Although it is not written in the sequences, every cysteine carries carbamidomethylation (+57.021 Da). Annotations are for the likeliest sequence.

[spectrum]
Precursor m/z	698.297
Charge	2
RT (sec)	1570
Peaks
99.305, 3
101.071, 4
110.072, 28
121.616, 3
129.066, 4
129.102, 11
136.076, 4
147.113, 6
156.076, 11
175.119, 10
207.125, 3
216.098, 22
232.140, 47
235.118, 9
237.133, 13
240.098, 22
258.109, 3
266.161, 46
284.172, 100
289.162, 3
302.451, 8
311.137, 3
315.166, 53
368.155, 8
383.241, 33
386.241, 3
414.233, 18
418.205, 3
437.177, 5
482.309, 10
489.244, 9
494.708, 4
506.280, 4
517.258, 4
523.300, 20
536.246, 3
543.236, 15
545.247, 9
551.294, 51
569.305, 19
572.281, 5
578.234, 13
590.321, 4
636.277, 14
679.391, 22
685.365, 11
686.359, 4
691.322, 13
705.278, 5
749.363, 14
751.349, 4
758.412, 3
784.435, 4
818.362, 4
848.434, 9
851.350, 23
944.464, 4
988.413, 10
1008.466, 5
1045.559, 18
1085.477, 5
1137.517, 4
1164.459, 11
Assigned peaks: 175.12 y1 +R, 289.16 y2 +N, 418.21 y3 +E, 489.24 y4 +A, 636.28 y5 +M[+15.9949], 749.36 y6 +I, 848.43 y7 +V, 1008.47 y8 +C, 1137.52 y9 +Q[+0.9840], 258.11 b2 +EQ, 572.28 y5-CH4SO, 685.37 y6-CH4SO, 784.44 y7-CH4SO, 944.46 y8-CH4SO, 240.10 b2-H2O, 101.07 imm(Q)
Candidate: EQQ[+0.9840]CVIM[+15.9949]AENR with an M+1 precursor
P(correct): 0.65
Alternative assignments: EQ[+0.9840]Q[+0.9840]CVIM[+15.9949]AENR, 0.25
Deamidation and a 13C precursor both add about 1 Da.
Precursor neutral mass: 1394.579 Da (M+1 peak)

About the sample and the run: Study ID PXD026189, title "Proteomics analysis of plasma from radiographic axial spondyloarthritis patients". Material from Homo sapiens was analysed. Experimental condition: material: depleted plasma; time: baseline; treatment: none (pre-treatment); clinical group: axial spondyloarthritis, non-responder. For digestion, trypsin was used. Acquired on Q Exactive HF.